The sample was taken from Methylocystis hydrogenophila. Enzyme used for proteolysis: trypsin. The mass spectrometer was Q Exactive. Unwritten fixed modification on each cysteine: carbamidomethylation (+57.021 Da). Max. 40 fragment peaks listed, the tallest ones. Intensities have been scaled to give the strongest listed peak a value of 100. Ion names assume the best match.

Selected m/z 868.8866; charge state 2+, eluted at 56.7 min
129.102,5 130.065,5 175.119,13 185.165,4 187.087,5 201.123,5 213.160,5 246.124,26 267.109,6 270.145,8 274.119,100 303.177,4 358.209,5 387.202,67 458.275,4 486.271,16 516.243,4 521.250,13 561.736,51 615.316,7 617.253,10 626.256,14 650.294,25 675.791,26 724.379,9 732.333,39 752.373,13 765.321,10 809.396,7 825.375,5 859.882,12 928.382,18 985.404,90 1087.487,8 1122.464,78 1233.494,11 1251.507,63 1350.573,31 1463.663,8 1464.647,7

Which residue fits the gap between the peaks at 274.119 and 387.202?
Here the gap is 113.083, a match for leucine or isoleucine (L/I) with its residue mass of 113.084.

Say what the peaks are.
y1 +R = 175.119 | y3 +GA = 303.177 | y5 +AM(ox) = 521.250 | y6 +E = 650.294 | y7 +D = 765.321 | y8 +Y = 928.382 | y9 +G = 985.404 | y10 +H = 1122.464 | y10^2+ = 561.736 | y11 +E = 1251.507 | y11^2+ = 626.256 | y12 +V = 1350.573 | y12^2+ = 675.791 | y13 +L = 1463.663 | y13^2+ = 732.333 | y14^2+ +W = 825.375 | b2 +SW = 274.119 | b3 +L = 387.202 | b4 +V = 486.271 | b5 +E = 615.316 | b6 +H = 752.373 | b7 +G = 809.396 | b9 +YD = 1087.487 | y11-H2O = 1233.494 | y11-H2O^2+ = 617.253 | a2 = 246.124 | a4 = 458.275 | a6 = 724.379 | prec-H2O^2+ = 859.882 | int LV-CO = 185.165 | int LV = 213.160 | int EH = 267.109

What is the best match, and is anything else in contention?
SWLVEHGYDEAM(ox)GAR
Match confidence: very strong, 99%

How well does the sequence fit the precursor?
m/z (calc) = 868.8885; error = -2.2 ppm.

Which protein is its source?
ATP-dependent Clp protease ATP-binding subunit ClpA (clpA, A0ABX6EH39, Methylocystis rosea), residues 702 to 716.

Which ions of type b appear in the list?
b2, b3, b4, b5, b6, b7 and b9.